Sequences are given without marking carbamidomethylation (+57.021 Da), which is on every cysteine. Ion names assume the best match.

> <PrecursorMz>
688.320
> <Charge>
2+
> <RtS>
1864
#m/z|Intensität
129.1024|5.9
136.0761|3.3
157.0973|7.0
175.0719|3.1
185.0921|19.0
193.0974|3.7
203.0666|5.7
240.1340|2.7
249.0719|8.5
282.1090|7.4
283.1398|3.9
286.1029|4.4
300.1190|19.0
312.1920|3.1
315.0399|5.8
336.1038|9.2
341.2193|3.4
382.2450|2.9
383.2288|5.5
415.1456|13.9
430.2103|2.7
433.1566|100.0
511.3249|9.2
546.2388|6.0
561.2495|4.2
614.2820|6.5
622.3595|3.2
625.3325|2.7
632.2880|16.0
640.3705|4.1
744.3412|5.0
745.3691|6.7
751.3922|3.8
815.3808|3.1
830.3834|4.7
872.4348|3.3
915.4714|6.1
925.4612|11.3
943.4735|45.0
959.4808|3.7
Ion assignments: 249.0719 y2; 336.1038 y3; 546.2388 y5; 744.3412 y7; 815.3808 y8; 175.0719 b2; 433.1566 b4; 561.2495 b5; 632.2880 b6; 830.3834 b8; 943.4735 b9; 286.1029 b3-H2O; 415.1456 b4-H2O; 614.2820 b6-H2O; 925.4612 b9-H2O; 157.0973 int PS-CO; 185.0921 int PS; 203.0666 int SD; 282.1090 int PSD-H2O; 300.1190 int PSD; 312.1920 int PTL; 383.2288 int APTL
Possible sequences:
1. SSEEKAPTLPSDN[Deamidated] - strong, 90%
Elemental formula: C56H90N14O26
Calculated monoisotopic mass: 1374.6151 Da
Cleavages seen: 8 of 12
Measured neutral mass: 1374.625 Da
Order not shown by the fragments: P7-T8, D12-N13

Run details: The sample comes from Homo sapiens. Fragmentation was carried out by HCD.